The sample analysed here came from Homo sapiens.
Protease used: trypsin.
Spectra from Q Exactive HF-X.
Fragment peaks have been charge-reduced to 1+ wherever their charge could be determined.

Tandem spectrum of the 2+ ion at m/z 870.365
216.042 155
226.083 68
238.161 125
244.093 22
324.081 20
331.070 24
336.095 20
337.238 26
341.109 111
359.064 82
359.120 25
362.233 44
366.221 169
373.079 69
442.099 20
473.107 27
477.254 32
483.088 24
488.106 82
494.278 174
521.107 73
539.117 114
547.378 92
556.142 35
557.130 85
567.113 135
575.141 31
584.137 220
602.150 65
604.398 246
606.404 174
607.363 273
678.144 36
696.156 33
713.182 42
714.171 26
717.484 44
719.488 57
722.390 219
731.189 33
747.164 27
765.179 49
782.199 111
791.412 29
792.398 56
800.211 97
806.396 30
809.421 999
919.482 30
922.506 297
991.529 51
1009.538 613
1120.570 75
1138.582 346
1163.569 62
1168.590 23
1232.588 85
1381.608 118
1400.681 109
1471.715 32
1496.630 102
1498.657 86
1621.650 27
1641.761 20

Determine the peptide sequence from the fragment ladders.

The precursor sits at m/z 870.365 with charge 2+, so the neutral mass is 1738.715 Da.

y ions in order from the C-terminus, measured from water plus a proton (19.018):
y ion 238.161: +219.143 = a gap that this step does not resolve
y ion 366.221: +128.060 = Q
y ion 494.278: +128.057 = Q
y ion 607.363: +113.085 = L/I
y ion 722.390: +115.027 = D
y ion 809.421: +87.031 = S
y ion 922.506: +113.085 = L/I
y ion 1009.538: +87.032 = S
y ion 1138.582: +129.044 = E
y ion 1381.608: +243.026 = Y(+79.97)
y ion 1496.630: +115.022 = D
The whole peptide (MH+) lies 243.09 above the last y ion, matching a gap that could be D + Q, or E + N, or G + W

Starting from a proton (1.007), the b series reads from the N-terminus:
b2 244.093: +243.086 = a gap that could be D + Q, or E + N, or G + W
b3 359.120: +115.027 = D
b4 602.150: +243.030 = Y(+79.97)
b5 731.189: +129.039 = E

What the steps support is [243.086]DY[+79.9663]ESLSDLQQ[219.143]; they leave the rest open. I and L are not distinguished.

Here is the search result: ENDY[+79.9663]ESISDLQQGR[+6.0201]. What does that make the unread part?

- EN: calculated 243.086, observed 243.086
- GR[+6.0201]: calculated 219.143, observed 219.143
The peptide's calculated mass is 1738.714 Da.

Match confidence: 99%
Explained peaks: 216.042 immonium Y(ph), 226.083 b2-H2O+, 238.161 y2+, 244.093 b2+, 331.070 DY[+79.9663]-CO internal, 341.109 b3-H2O+, 359.064 DY[+79.9663] internal, 359.120 b3+, 366.221 y3+, 373.079 Y[+79.9663]E internal, 473.107 NDY[+79.9663] internal, 477.254 y4-NH3+, 488.106 DY[+79.9663]E internal, 494.278 y4+, 575.141 DY[+79.9663]ES internal, 584.137 b4-H2O+, 602.150 b4+, 607.363 y5+, 713.182 b5-H2O+, 714.171 b5-NH3+, 722.390 y6+, 731.189 b5+, 791.412 y7-H2O+, 792.398 y7-NH3+, 800.211 b6-H2O+, 809.421 y7+, 922.506 y8+, 991.529 y9-H2O+, 1009.538 y9+, 1120.570 y10-H2O+, 1138.582 y10+, 1381.608 y11+, 1496.630 y12+